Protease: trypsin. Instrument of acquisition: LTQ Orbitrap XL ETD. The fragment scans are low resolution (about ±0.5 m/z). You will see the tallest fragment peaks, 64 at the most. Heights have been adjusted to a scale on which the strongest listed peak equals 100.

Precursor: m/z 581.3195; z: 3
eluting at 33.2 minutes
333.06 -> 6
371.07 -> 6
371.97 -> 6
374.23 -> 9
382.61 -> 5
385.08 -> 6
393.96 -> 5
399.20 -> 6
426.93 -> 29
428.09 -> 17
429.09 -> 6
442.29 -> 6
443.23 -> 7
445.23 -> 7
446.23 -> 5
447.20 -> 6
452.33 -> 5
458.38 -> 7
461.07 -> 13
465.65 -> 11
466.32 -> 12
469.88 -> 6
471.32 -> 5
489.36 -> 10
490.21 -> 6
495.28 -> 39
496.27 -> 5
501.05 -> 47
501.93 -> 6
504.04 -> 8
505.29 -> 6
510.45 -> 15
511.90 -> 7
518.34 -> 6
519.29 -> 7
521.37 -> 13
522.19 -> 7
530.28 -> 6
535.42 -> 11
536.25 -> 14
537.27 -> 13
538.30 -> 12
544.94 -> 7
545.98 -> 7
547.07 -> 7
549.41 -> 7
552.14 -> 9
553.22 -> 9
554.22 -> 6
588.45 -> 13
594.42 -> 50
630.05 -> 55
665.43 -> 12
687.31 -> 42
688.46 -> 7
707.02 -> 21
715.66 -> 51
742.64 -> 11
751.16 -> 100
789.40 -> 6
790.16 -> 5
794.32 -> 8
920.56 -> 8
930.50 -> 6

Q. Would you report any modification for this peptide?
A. Modifications to report: none.

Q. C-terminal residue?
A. Lysine (K)

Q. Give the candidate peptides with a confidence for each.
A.
1. QIAGNAGAEGSVVVDKVK: 99%

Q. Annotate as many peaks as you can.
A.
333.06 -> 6 n/a
371.07 -> 6 n/a
371.97 -> 6 n/a
374.23 -> 9 y3
382.61 -> 5 n/a
385.08 -> 6 n/a
393.96 -> 5 n/a
399.20 -> 6 n/a
426.93 -> 29 n/a
428.09 -> 17 n/a
429.09 -> 6 n/a
442.29 -> 6 n/a
443.23 -> 7 n/a
445.23 -> 7 n/a
446.23 -> 5 n/a
447.20 -> 6 n/a
452.33 -> 5 n/a
458.38 -> 7 n/a
461.07 -> 13 n/a
465.65 -> 11 y9++
466.32 -> 12 n/a
469.88 -> 6 n/a
471.32 -> 5 n/a
489.36 -> 10 y4
490.21 -> 6 n/a
495.28 -> 39 n/a
496.27 -> 5 n/a
501.05 -> 47 y16+++
501.93 -> 6 n/a
504.04 -> 8 n/a
505.29 -> 6 n/a
510.45 -> 15 n/a
511.90 -> 7 n/a
518.34 -> 6 n/a
519.29 -> 7 n/a
521.37 -> 13 y10-H2O++
522.19 -> 7 n/a
530.28 -> 6 y10++
535.42 -> 11 n/a
536.25 -> 14 n/a
537.27 -> 13 n/a
538.30 -> 12 n/a
544.94 -> 7 n/a
545.98 -> 7 n/a
547.07 -> 7 n/a
549.41 -> 7 n/a
552.14 -> 9 n/a
553.22 -> 9 n/a
554.22 -> 6 n/a
588.45 -> 13 y5
594.42 -> 50 y12++
630.05 -> 55 y13++
665.43 -> 12 b8-H2O
687.31 -> 42 y6
688.46 -> 7 y6 iso1
707.02 -> 21 n/a
715.66 -> 51 y15++
742.64 -> 11 n/a
751.16 -> 100 y16++
789.40 -> 6 n/a
790.16 -> 5 n/a
794.32 -> 8 n/a
920.56 -> 8 n/a
930.50 -> 6 y9

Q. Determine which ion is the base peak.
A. It is y16++ at m/z 751.16: the last 16 residues (AGNAGAEGSVVVDKVK), charge 2+.